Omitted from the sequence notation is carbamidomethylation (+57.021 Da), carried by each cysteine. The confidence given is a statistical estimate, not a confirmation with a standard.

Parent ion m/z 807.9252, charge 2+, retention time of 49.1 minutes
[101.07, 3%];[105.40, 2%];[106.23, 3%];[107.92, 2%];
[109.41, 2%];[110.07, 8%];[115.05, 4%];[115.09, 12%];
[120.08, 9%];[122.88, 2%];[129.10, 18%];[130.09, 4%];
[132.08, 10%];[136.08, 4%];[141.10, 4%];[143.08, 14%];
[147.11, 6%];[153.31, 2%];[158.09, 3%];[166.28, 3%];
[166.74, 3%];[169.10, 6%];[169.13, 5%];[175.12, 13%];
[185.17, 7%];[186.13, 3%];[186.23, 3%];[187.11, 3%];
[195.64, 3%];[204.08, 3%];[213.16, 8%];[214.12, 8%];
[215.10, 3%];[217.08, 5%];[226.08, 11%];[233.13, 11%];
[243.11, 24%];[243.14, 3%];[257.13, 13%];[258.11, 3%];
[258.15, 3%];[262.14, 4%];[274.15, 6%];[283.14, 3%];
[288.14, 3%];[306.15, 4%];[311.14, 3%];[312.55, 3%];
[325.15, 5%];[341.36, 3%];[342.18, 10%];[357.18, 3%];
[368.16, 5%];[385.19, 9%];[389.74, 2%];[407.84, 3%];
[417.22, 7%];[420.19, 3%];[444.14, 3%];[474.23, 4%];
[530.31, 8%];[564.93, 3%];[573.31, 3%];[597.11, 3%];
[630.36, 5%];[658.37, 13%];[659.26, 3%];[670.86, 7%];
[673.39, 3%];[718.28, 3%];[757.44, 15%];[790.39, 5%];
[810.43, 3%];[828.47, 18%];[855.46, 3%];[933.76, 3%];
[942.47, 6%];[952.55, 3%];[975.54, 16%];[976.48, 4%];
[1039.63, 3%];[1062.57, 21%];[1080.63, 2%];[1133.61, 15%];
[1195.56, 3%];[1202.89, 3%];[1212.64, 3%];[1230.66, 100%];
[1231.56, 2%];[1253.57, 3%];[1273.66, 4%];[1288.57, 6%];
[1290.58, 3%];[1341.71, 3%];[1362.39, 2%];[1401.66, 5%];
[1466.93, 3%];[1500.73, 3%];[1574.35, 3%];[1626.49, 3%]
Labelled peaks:
imm Q	101.07
a(1)	115.09
imm F	120.08
internal PA-CO	141.10
b(1)	143.08
y(1)-NH3	158.09
internal PA	169.10
y(1)	175.12
internal NQ	243.11
b(2)	257.13
internal ASF-H2O	288.14
internal ASF	306.15
b(3)-NH3	368.16
b(3)	385.19
y(4)	417.22
internal PASFA	474.23
y(5)	530.31
y(6)	658.37
y(13)-H2O 2+	670.86
y(7)	757.44
y(8)	828.47
y(9)	975.54
y(10)	1062.57
y(11)	1133.61
y(12)	1230.66
y(13)-NH3	1341.71
Proposed sequence: (+43.01)-VNQPASFAVQLNGAR
Certainty: 0.99
Modified residues: carbamylation on the N-terminus
Elemental formula: C69H111N23O22
Bonds covered: 12 of 14
Protein match: Filamin-C (FLNC, Q14315)
Protein's organism: Homo sapiens
Order not shown by the fragments: N12-A14

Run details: Organism: Homo sapiens. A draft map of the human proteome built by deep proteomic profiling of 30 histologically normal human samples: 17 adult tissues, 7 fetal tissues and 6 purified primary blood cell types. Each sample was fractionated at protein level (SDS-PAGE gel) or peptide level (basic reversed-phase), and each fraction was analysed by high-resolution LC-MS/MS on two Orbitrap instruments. Sample details: clinical group: histologically normal; time: adult; material: heart; extract: basic reversed-phase peptide fractionation; method: basic reversed-phase fractionation, LTQ Orbitrap Velos; fraction: 24. Peptides were generated by digestion with trypsin. Fragmented by HCD.